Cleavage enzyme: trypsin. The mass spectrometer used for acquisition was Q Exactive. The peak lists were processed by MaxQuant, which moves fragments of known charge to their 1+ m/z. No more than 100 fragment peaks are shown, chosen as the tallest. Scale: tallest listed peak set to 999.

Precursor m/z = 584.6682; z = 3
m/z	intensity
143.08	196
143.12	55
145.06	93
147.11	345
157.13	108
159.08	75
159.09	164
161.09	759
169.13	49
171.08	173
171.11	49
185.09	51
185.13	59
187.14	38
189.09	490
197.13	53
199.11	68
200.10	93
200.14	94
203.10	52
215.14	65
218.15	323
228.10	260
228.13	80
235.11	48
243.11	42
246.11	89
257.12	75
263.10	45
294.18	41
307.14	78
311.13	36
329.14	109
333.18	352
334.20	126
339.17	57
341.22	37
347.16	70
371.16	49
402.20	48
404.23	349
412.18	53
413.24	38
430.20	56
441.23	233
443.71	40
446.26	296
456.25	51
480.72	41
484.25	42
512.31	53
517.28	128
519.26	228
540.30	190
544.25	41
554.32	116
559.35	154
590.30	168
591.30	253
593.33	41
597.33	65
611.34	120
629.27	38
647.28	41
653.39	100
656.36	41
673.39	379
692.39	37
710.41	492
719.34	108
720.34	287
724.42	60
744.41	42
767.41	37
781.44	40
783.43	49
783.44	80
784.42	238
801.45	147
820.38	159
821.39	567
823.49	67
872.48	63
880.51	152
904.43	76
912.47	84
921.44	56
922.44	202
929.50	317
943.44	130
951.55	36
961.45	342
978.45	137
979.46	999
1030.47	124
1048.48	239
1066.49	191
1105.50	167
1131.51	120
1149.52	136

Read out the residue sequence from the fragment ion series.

A neutral mass of 1750.983 Da follows from the precursor at m/z 584.6682 with charge 3+.

y ladder as read from the C-terminus, with water plus a proton (19.018) as the base:
y1 147.11: +128.09 = K
y2 218.15: +71.04 = A
y3 333.18: +115.03 = D
y4 446.26: +113.08 = L/I
y5 559.35: +113.09 = L/I
y6 673.39: +114.04 = N
y7 801.45: +128.06 = Q
y8 872.48: +71.03 = A
y9 929.50: +57.02 = G
Delta mass, final y ion to intact peptide (MH+): 822.49 = a gap (residues unknown)

b ions in order from the N-terminus, measured from a proton (1.007):
b2 197.13: +196.12 = a gap consistent with P + V
b 540.30: +343.17 = a gap (residues unknown)
b 653.39: +113.09 = L/I
b 710.41: +57.02 = G
b 823.49: +113.08 = L/I
b 880.51: +57.02 = G
b 951.55: +71.04 = A

Combined: (196.12 Da)(343.17 Da)LGLGAQNLLDAK. These steps give only the mass of each gap. L is written for L/I.

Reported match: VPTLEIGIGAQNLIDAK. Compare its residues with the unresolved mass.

196.12 = VP (calculated 196.121)
343.17 = TLE (calculated 343.174)
The peptide's calculated mass is 1750.983 Da.

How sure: 0.99
Explained peaks: y1 at 147.11, a2 at 169.13, b2 at 197.13, y2-H2O at 200.14, y2 at 218.15, int. GIG at 228.13, int. GAQ at 257.12, y3 at 333.18, int. NLI at 341.22, int. LEIG at 413.24, int. PTLE at 441.23, y4 at 446.26, y9-H2O^2 at 456.25, a5 at 512.31, b5 at 540.30, int. PTLEI at 554.32, y5 at 559.35, int. PTLEIG at 611.34, b6 at 653.39, y6-NH3 at 656.36, y6 at 673.39, b7-H2O at 692.39, b7 at 710.41, y7-H2O at 783.44, y7-NH3 at 784.42, y7 at 801.45, b8 at 823.49, y8 at 872.48, b9 at 880.51, y9-NH3 at 912.47, y9 at 929.50, b10 at 951.55